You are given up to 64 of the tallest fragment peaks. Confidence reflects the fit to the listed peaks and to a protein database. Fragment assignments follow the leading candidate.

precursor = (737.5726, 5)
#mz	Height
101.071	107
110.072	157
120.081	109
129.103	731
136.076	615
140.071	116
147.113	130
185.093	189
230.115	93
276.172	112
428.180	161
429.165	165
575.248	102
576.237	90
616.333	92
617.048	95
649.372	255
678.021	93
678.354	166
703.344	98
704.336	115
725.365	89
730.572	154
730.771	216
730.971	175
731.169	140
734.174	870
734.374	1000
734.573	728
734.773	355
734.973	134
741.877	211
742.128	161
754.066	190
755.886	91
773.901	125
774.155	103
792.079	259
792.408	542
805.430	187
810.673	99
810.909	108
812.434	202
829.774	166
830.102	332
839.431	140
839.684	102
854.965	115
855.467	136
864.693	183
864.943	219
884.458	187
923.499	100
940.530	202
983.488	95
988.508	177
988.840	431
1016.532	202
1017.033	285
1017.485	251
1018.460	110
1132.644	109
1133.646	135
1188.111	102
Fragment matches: 147.113 -> y1+, 649.372 -> y5+, 812.434 -> y6+, 940.530 -> y7+, 755.886 -> y12++, 805.430 -> y13++, 854.965 -> y14++, 923.499 -> y15++, 1016.532 -> y17++, 678.021 -> y17+++, 792.079 -> y20+++, 829.774 -> y21+++, 988.508 -> y25+++, 230.115 -> b2+, 725.365 -> b19+++, 129.103 -> y1-H2O+, 428.180 -> b4-H2O+, 429.165 -> b4-NH3+, 575.248 -> b5-H2O+, 576.237 -> b5-NH3+, 703.344 -> b6-H2O+, 704.336 -> b6-NH3+, 101.071 -> a1+, 734.174 -> parent-NH3^5, 110.072 -> immonium H, 120.081 -> immonium F, 136.076 -> immonium Y, 678.354 -> y17+++ M+1, 734.374 -> parent-NH3^5 M+1, 734.573 -> parent-NH3^5 M+2, 734.773 -> parent-NH3^5 M+3, 792.408 -> y20+++ M+1, 830.102 -> y21+++ M+1, 855.467 -> y14++ M+1, 988.840 -> y25+++ M+1, 1017.033 -> y17++ M+1
First choice: QTTDFKPSEYLDNIGEHVVGHNYVKYPYNKK - highly likely
Modified residues: none | Elemental formula: C168H247N43O51 | Calculated mass: 3682.8056 Da | Explained intensity: 70% | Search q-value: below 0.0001 | Neutral mass: 3682.827 Da

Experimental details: Species listed for the study: Nitratidesulfovibrio vulgaris str. Hildenborough and Methanococcus maripaludis S2. Sample details: material: whole cells; medium: CCMA medium, anaerobic, 37 °C; time: stationary phase. Digestion enzyme: trypsin. Spectra were acquired by HCD fragmentation; the instrument was Orbitrap Exploris 480.